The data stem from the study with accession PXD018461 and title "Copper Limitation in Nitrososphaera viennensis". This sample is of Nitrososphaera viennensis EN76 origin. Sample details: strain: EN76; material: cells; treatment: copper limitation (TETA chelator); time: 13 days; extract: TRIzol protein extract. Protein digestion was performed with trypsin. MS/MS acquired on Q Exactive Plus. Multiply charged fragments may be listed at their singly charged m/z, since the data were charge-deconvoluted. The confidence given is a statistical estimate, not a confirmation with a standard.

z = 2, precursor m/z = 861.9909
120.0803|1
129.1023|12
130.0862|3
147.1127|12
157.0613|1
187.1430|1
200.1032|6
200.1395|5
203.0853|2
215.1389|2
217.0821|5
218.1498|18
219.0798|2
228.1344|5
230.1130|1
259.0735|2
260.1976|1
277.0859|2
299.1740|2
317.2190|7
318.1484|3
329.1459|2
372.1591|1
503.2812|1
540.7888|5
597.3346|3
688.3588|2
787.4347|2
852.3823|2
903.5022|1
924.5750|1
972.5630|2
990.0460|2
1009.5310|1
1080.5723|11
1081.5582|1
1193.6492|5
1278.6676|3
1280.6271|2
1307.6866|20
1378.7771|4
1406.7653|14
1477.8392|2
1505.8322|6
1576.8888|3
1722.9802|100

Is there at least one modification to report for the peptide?
No, none.

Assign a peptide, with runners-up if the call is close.
1) SEESPRLPLAINVVAK (prob. 0.99)

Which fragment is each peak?
precursor 1722.9802 | b12 1307.6866 | y2 218.1498 | b13 1406.7653 | y1 147.1127 | y1-H2O 129.1023 | b10 1080.5723 | y3 317.2190 | b14 1505.8322 | y2-H2O 200.1395 | b10²⁺ 540.7888 | b11 1193.6492 | b2 217.0821 | a13 1378.7771 | y1-NH3 130.0862 | b11²⁺ 597.3346 | a14 1477.8392 | AIN internal 299.1740 | b9 1009.5310